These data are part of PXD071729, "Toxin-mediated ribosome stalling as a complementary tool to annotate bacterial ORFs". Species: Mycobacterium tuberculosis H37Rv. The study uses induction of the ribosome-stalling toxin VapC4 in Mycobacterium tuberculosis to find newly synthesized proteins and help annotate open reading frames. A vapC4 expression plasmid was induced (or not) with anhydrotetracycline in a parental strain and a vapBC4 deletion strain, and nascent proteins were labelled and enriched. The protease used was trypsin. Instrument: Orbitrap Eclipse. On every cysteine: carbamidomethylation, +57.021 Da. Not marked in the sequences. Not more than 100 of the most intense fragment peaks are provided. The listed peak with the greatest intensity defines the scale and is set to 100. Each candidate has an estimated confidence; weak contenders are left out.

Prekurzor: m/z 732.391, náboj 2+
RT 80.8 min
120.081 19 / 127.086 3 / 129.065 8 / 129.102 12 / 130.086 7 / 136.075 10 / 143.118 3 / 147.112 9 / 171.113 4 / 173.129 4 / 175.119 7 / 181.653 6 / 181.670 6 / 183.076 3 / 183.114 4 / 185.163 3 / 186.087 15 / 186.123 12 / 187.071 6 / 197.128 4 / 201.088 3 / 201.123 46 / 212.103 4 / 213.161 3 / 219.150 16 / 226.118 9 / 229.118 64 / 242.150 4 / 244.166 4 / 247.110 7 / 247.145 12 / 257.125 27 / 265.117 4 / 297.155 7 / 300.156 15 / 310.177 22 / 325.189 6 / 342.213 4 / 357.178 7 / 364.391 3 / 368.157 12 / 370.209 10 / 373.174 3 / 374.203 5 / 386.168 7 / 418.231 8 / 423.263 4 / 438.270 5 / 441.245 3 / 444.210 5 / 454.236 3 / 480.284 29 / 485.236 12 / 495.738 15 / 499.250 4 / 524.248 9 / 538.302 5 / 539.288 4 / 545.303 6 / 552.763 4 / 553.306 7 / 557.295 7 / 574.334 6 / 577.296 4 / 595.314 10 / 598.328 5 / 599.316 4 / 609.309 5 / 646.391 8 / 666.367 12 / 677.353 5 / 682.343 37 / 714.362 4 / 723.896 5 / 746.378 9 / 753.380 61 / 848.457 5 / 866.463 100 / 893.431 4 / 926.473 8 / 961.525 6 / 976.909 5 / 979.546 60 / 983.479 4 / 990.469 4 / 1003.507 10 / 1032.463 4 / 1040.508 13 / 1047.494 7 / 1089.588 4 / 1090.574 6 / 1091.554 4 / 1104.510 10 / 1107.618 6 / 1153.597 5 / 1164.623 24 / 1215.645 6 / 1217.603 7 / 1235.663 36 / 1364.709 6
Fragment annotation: 129.065: int. AG; 129.102: y(1)-H2O; 130.086: y(1)-NH3; 136.075: Imm-Y; 143.118: int. GL-CO; 147.112: y(1); 171.113: int. GL; 183.076: int. EA-H2O; 186.087: int. GQ; 201.088: int. EA; 201.123: a(2); 229.118: b(2); 242.150: int. QI; 257.125: int. AGQ; 300.156: b(3); 310.177: y(2); 357.178: b(4); 370.209: int. AGQI; 373.174: int. SDGL; 386.168: int. EAGQ; 423.263: y(3); 480.284: y(4); 485.236: b(5); 545.303: y(10)-H2O++; 577.296: y(5)-H2O; 595.314: y(5); 598.328: b(6); 682.343: y(6); 753.380: y(7); 848.457: y(8)-H2O; 866.463: y(8); 961.525: y(9)-H2O; 979.546: y(9); 1089.588: y(10)-H2O; 1090.574: y(10)-NH3; 1107.618: y(10); 1164.623: y(11); 1235.663: y(12); 1364.709: y(13)
Top hit: VEAGQILASDGLYK, 99%
PTMs: none
Elemental formula: C65H106N16O22
Cleavages seen: 13 of 13
Another precursor seems to contribute: FVLGGPM[Oxidation]GDAGLTGR [z=2] - 175.119: y(1); 247.145: b(2); 574.334: y(6); 746.378: y(8); 990.469: y(10); 1047.494: y(11); 1104.510: y(12); 1217.603: y(13)